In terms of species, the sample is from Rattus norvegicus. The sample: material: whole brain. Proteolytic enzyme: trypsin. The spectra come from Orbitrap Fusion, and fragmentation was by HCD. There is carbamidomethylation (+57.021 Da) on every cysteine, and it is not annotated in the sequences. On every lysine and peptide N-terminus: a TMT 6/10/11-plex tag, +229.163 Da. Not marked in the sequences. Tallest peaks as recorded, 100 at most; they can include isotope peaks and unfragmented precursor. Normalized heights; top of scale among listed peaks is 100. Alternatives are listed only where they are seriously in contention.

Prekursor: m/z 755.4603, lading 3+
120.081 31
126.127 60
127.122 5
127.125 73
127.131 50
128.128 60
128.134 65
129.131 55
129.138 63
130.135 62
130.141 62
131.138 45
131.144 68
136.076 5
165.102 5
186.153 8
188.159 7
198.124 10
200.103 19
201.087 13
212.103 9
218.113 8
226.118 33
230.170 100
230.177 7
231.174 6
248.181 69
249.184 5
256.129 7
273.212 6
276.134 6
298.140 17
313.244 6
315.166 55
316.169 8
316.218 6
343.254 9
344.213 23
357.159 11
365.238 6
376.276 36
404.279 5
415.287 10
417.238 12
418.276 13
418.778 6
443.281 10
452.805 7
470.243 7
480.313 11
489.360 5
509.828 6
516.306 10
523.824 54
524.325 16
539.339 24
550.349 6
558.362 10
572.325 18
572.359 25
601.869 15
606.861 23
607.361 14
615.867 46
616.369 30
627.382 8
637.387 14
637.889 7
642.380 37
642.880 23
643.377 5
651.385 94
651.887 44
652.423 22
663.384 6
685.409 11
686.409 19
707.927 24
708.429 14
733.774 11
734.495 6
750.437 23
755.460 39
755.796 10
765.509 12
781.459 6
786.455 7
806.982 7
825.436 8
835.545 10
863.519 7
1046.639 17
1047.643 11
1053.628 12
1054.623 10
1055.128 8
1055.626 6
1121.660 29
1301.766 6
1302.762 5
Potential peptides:
  NVELTKPMQILYK	high, 99%
Calculated monoisotopic mass: 2263.3582 Da | Explained intensity: 53% | Cleavages seen: 11 of 12 | Observed mass: 2263.359 Da
Ion assignments: reporter (126.127); reporter (127.122); reporter (127.125); reporter (127.131); reporter (128.128); reporter (128.134); reporter (129.131); reporter (129.138); reporter (130.135); reporter (130.141); reporter (131.138); reporter (131.144); Y immonium (136.076); cleaved tag (230.170); cleaved tag iso1 (231.174); a1 (316.218); b1 (344.213); PMQ internal (357.159); y1 (376.276); a2 (415.287); b2 (443.281); PMQI internal (470.243); y2 (539.339); b3 (572.325); b6(2+) (572.359); y3 (652.423); b4 (685.409); b8(2+) (686.409); b9(2+) (750.437); parent(3+) (755.460); parent(3+) iso1 (755.796); y4 (765.509); b5 (786.455); b10(2+) (806.982); b11(2+) (863.519); y7 (1121.660)